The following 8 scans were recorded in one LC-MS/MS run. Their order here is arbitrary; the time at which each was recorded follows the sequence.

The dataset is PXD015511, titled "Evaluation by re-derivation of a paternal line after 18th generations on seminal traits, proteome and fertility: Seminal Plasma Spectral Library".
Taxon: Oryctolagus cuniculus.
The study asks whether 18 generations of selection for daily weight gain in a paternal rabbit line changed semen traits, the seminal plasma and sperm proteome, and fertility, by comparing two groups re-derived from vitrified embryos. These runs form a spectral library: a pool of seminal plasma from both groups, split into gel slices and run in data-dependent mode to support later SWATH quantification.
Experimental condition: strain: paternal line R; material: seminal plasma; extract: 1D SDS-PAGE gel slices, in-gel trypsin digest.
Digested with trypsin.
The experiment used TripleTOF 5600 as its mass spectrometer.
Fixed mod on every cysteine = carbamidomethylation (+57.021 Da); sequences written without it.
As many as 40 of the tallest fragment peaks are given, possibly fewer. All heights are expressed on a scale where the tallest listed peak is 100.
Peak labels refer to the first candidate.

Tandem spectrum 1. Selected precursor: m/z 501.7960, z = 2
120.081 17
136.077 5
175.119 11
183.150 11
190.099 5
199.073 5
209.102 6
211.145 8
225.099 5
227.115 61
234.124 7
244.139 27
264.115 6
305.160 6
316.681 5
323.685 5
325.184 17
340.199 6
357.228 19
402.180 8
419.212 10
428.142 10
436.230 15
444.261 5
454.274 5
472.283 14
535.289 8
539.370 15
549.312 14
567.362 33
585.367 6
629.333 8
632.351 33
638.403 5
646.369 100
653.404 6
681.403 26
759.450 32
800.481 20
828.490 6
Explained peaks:
ion	m/z
y(1)	175.12
y(3)	436.23
y(4)	549.31
y(5)	646.37
y(5)(2+)	323.69
y(6)	759.45
b(2)	244.14
b(3)	357.23
b(4)	454.27
b(5)	567.36
b(6)	681.40
y(2)-17	305.16
y(5)-17	629.33
b(2)-17	227.12
b(3)-17	340.20
a(6)	653.40
int(IP-28)	183.15
int(IP)	211.15
int(PLN)	325.18
imm. F	120.08
Top candidate: SRIPLNFR
Assignment confidence: 0.99
RT (min): 25.2

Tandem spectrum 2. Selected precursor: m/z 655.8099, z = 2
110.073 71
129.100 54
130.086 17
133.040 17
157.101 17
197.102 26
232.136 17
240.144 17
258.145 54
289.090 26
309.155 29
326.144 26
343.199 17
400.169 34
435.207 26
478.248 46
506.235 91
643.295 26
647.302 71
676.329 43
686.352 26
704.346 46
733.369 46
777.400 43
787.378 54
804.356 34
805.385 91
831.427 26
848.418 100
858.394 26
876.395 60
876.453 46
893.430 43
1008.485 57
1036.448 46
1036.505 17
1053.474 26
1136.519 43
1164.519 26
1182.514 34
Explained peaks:
ion	m/z
y(3)	435.21
b(4)	506.24
b(6)	704.35
b(7)	805.39
b(9)	1036.45
b(10)	1164.52
y(1)-17	130.09
y(2)-17	258.15
y(10)-18	1136.52
b(2)-17	197.10
b(3)-17	326.14
b(7)-18	787.38
b(8)-18	858.39
p-17(2+)	647.30
Top candidate: RGEYPTTACQK
Assignment confidence: 0.99
RT (min): 10.4

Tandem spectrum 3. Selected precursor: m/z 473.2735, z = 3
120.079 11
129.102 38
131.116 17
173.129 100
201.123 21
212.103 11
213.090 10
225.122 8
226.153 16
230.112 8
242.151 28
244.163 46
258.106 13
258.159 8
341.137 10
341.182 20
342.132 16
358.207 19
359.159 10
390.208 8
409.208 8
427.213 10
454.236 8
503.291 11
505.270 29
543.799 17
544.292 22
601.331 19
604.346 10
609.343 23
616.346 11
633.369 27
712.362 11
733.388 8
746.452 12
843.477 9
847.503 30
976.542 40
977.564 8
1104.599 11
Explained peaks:
ion	m/z
y(2)	244.16
y(3)	358.21
y(4)	505.27
y(5)	633.37
y(6)	746.45
y(7)	847.50
y(8)	976.54
y(9)	1104.60
y(10)(2+)	609.34
b(2)	201.12
y(1)-18	129.10
y(2)-18	226.15
y(3)-17	341.18
y(5)-17	616.35
y(9)-18(2+)	543.80
y(9)-17(2+)	544.29
a(2)	173.13
int(NP)	212.10
int(QE-28)	230.11
int(IQ)	242.15
int(QE)	258.11
int(LKFN)	503.29
imm. F	120.08
Top candidate: SLIQETLKFNPK
Assignment confidence: 0.99
RT (min): 34.0

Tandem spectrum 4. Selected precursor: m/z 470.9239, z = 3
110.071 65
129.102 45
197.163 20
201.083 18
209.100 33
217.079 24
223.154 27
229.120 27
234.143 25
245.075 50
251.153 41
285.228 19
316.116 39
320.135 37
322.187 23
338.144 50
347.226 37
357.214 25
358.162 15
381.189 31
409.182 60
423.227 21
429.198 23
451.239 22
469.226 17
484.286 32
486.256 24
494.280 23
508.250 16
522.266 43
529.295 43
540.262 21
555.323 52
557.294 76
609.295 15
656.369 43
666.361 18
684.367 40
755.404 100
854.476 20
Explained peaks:
ion	m/z
y(2)	234.14
y(3)	347.23
y(4)	484.29
y(5)	555.32
y(6)	684.37
y(7)	755.40
y(8)	854.48
b(3)	357.21
b(4)	486.26
b(5)	557.29
b(6)	656.37
y(1)-18	129.10
y(6)-18	666.36
b(4)-17	469.23
b(5)-17	540.26
a(5)	529.30
int(LD)	229.12
int(DE)	245.08
int(DEA)	316.12
int(EAH-18)	320.14
int(AHL)	322.19
int(EAH)	338.14
int(LDE)	358.16
int(AEAH)	409.18
int(LDEA)	429.20
imm. H	110.07
Top candidate: KLDEAVAEAHLSK
Assignment confidence: 0.99
RT (min): 19.6

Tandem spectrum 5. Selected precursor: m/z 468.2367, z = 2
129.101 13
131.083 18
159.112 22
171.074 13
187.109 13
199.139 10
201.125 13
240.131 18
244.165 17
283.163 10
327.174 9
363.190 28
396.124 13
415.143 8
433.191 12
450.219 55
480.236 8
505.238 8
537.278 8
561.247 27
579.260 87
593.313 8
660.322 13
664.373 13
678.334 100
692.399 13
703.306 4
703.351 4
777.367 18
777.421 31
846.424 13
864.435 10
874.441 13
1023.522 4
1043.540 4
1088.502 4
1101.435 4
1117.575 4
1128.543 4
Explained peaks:
ion	m/z
y(3)	363.19
y(4)	450.22
y(5)	579.26
y(6)	678.33
y(8)	864.44
b(7)	660.32
y(4)-17	433.19
y(5)-18	561.25
y(8)-18	846.42
b(3)-18	240.13
a(2)	131.08
int(SV-28)	159.11
int(SV)	187.11
Top candidate: ASVVESSEK
Assignment confidence: 0.99
RT (min): 8.4

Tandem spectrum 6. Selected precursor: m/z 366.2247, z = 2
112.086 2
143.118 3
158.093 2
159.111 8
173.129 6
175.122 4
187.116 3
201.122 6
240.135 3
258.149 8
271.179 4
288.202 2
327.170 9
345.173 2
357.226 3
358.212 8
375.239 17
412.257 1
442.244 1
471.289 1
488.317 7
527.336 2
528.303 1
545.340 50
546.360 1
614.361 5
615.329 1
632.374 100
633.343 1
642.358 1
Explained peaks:
ion	m/z
y(1)	175.12
y(2)	288.20
y(3)	375.24
y(4)	488.32
y(5)	545.34
y(6)	632.37
y(1)-17	158.09
y(2)-17	271.18
y(3)-18	357.23
y(3)-17	358.21
y(4)-17	471.29
y(5)-18	527.34
y(6)-18	614.36
a(2)	159.11
int(IS-28)	173.13
int(IS)	201.12
imm. R-17	112.09
Top candidate: VSGISIR
Assignment confidence: 0.99
RT (min): 20.1

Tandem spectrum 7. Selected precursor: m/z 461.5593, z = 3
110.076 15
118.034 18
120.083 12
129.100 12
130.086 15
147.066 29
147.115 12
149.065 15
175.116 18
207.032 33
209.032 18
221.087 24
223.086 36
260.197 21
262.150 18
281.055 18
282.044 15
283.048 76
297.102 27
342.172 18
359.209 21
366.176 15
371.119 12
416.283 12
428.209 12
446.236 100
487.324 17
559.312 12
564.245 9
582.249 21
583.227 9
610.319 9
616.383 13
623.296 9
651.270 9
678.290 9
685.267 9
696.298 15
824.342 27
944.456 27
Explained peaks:
ion	m/z
y(1)	175.12
y(2)	262.15
y(3)	359.21
y(4)	446.24
y(5)	559.31
b(3)	366.18
b(5)	582.25
b(6)	696.30
b(7)	824.34
y(3)-17	342.17
b(5)-18	564.25
b(6)-18	678.29
Top candidate: LDHSENQISPSR
Assignment confidence: 0.99
RT (min): 11.8

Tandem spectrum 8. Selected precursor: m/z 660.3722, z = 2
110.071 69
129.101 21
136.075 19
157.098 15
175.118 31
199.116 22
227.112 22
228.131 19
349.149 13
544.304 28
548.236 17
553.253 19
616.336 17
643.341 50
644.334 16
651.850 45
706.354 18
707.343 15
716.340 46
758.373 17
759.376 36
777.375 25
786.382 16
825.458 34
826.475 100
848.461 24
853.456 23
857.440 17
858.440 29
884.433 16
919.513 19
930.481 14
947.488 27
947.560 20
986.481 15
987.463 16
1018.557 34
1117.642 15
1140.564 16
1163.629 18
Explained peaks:
ion	m/z
y(1)	175.12
y(9)	947.56
y(11)	1163.63
b(6)	706.35
b(7)	777.38
b(9)	947.49
b(2)-17	227.11
b(7)-18	759.38
b(8)-18	858.44
b(9)-17	930.48
p-17(2+)	651.85
imm. Y	136.08
Top candidate: RSEGYLAVAVVR
Assignment confidence: 0.99
RT (min): 27.5